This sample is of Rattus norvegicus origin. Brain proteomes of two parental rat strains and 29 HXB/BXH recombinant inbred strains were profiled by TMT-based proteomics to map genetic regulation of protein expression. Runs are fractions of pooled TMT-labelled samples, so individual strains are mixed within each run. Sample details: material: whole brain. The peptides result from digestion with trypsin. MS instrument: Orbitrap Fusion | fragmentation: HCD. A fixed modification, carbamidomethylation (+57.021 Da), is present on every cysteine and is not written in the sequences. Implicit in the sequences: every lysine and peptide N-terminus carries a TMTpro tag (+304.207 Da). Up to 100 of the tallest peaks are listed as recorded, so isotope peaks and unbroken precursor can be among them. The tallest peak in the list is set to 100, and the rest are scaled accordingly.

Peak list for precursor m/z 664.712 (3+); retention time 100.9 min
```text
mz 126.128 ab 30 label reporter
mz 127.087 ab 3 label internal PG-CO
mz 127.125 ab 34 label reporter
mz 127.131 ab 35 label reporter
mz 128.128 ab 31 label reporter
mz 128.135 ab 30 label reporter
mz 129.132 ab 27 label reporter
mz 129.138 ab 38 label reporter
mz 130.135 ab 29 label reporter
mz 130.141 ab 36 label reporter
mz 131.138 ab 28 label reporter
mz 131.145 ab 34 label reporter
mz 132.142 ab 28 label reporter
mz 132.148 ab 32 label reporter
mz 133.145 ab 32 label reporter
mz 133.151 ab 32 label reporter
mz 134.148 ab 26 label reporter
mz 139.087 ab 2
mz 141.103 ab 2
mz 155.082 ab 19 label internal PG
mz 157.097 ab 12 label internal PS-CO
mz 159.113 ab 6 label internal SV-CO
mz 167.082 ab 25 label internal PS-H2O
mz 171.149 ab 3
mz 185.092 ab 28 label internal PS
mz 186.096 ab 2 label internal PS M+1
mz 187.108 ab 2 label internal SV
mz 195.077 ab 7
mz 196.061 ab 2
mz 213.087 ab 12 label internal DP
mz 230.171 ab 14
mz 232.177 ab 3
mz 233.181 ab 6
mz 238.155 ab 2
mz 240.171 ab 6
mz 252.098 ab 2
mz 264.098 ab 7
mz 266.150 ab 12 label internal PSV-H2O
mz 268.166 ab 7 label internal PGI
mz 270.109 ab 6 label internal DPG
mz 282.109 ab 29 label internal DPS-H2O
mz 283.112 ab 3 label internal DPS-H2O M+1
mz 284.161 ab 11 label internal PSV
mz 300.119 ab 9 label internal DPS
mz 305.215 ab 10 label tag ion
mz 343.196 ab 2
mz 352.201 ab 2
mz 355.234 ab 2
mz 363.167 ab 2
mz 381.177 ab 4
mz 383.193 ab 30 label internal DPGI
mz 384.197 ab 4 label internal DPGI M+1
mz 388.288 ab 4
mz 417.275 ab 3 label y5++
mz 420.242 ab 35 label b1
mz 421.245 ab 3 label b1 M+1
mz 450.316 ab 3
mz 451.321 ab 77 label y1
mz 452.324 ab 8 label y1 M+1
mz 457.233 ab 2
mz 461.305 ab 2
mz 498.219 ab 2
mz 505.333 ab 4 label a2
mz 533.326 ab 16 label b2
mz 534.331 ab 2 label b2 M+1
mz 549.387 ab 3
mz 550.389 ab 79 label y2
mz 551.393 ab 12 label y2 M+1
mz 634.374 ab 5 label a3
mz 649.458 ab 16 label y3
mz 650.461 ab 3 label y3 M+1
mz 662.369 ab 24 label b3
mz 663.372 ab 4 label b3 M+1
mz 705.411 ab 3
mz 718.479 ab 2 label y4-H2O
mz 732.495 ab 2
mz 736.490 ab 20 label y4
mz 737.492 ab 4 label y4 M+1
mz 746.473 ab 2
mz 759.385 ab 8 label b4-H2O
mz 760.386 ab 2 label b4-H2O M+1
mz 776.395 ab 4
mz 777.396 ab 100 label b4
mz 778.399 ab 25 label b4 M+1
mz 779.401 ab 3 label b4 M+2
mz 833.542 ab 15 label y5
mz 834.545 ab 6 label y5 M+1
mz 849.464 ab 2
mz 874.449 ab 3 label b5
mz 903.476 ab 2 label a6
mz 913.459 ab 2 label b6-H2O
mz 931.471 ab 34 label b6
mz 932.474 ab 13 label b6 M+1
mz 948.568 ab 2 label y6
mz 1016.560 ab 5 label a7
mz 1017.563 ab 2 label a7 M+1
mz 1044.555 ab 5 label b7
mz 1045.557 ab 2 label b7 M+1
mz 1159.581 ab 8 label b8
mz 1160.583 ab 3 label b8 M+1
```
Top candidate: DLEDPGIDPSVVK
Estimated confidence: 99%
Mods: only the fixed ones | Chemical formula: C76[13C]14H148N16[15N]4O29 | Theoretical neutral mass: 1991.1072 Da | Intensity explained: 93% | Bonds covered: 12 of 12 | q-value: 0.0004 | Measured neutral mass: 1991.114 Da | Order not shown by the fragments: none